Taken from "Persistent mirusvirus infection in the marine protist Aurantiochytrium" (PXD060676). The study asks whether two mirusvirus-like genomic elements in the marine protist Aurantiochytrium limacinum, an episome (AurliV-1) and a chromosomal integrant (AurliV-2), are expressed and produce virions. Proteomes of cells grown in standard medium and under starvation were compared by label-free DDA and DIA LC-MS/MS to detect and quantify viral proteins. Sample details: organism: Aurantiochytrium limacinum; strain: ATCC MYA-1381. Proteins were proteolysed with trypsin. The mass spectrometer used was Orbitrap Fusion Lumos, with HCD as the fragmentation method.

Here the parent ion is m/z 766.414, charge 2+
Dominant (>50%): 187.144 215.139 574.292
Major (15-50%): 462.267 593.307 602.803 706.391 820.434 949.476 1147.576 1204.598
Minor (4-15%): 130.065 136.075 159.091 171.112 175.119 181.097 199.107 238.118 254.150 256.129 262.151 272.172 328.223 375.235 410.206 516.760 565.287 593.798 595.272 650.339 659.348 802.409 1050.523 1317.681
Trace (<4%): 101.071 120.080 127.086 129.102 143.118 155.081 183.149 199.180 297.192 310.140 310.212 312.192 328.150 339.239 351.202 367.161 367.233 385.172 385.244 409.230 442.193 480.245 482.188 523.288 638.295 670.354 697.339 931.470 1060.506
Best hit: TILGPTENIMSISR
ID confidence: 99%
Other contenders: nothing close
Modified residues: none
Monoisotopic mass: 1530.8076 Da
Bond coverage: 12 of 13
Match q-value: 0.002
Residues the ladder does not order: T1-I2
Fragment matches: y1 (175.119) | y2 (262.151) | y3 (375.235) | y4 (462.267) | y5 (593.307) | y6 (706.391) | y7 (820.434) | y8 (949.476) | y9 (1050.523) | y10 (1147.576) | y10^2+ (574.292) | y11 (1204.598) | y11^2+ (602.803) | y12 (1317.681) | y12^2+ (659.348) | b2 (215.139) | b3 (328.223) | b4 (385.244) | y8-18 (931.470) | y9-18^2+ (516.760) | y10-18^2+ (565.287) | y11-18^2+ (593.798) | y12-18^2+ (650.339) | b3-18 (310.212) | b4-18 (367.233) | a2 (187.144) | int. GP-28 (127.086) | int. LG-28 (143.118) | int. GP (155.081) | int. LG (171.112) | int. PT-18 (181.097) | int. PT (199.107) | int. GPT-18 (238.118) | int. GPT (256.129) | int. PTE-18 (310.140) | int. PTE (328.150) | int. GPTE (385.172) | int. PTEN (442.193)